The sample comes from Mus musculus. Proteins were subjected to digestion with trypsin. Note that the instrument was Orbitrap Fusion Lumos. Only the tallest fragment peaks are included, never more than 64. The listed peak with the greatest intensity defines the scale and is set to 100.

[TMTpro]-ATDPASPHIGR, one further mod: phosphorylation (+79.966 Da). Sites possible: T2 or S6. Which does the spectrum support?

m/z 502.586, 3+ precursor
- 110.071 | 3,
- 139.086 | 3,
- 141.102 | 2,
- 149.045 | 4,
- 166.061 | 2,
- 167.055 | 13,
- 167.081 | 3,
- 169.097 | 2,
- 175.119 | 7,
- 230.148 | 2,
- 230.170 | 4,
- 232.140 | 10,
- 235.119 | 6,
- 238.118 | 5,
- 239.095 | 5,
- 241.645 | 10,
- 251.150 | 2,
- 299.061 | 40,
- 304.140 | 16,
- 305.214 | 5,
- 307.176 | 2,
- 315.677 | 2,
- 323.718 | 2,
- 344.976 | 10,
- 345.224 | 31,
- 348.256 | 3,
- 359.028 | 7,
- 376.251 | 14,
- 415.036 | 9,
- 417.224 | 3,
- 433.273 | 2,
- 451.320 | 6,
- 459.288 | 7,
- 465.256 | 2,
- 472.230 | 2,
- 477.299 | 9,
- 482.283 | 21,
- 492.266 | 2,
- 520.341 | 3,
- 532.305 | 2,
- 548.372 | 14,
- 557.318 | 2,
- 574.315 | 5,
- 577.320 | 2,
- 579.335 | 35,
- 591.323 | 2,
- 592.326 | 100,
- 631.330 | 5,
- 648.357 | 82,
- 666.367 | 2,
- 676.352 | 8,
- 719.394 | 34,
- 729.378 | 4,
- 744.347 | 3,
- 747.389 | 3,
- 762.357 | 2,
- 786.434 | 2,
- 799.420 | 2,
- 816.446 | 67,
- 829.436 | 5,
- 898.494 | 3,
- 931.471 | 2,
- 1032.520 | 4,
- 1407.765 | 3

On the basis of b2 at 477.299 and b3 at 592.326, the site that fits is S6, not T2. Result: site S6, [TMTpro]-ATDPAS[Phospho]PHIGR.

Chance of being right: 99%
Explained peaks:
| m/z | ion |
|---|---|
| 110.071 | immonium H |
| 141.102 | internal PA-CO |
| 169.097 | internal PA |
| 175.119 | y1 |
| 232.140 | y2 |
| 235.119 | internal PH |
| 241.645 | y4^2+ |
| 251.150 | internal HI |
| 305.214 | whole tag |
| 345.224 | y3 |
| 348.256 | a1 |
| 376.251 | b1 |
| 459.288 | b2-H2O |
| 465.256 | y4-NH3 |
| 477.299 | b2 |
| 482.283 | y4 |
| 574.315 | b3-H2O |
| 579.335 | y5 |
| 592.326 | b3 |
| 648.357 | y6-H3PO4 |
| 719.394 | y7-H3PO4 |
| 816.446 | y8-H3PO4 |
| 829.436 | b6-H3PO4 |
| 931.471 | y9-H3PO4 |
| 1032.520 | y10-H3PO4 |